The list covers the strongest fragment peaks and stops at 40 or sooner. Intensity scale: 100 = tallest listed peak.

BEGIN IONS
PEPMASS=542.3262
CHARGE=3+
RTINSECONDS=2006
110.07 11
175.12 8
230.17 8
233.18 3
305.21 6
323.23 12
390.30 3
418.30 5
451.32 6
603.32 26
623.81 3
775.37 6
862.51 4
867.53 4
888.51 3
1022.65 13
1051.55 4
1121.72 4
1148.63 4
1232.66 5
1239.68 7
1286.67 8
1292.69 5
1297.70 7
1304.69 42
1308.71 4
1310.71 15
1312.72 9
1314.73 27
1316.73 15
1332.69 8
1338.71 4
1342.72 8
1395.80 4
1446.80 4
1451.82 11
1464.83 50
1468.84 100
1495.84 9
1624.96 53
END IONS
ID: (+304.21)-IK(+304.21)GDVSNQR (prob. 0.90)
PTMs: a TMTpro tag on the N-terminus and a TMTpro tag on K2
Bond coverage: 5 of 8
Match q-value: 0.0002
What each peak is:
  1624.96 p
  603.32 y5
  1022.65 b4
  175.12 y1
  775.37 y7
  305.21 whole tag
  418.30 b1
  1121.72 b5
  390.30 a1

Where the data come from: Material from Rattus norvegicus was analysed. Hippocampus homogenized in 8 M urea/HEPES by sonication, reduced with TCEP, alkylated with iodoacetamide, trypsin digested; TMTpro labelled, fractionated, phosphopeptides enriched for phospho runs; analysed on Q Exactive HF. Recorded for this sample: material: hippocampus; time: young adult (8 weeks old at start); tmt mix: ethanol gavage and water gavage rats; fraction: 11. Protein digestion was performed with trypsin. MS/MS acquired on Q Exactive HF.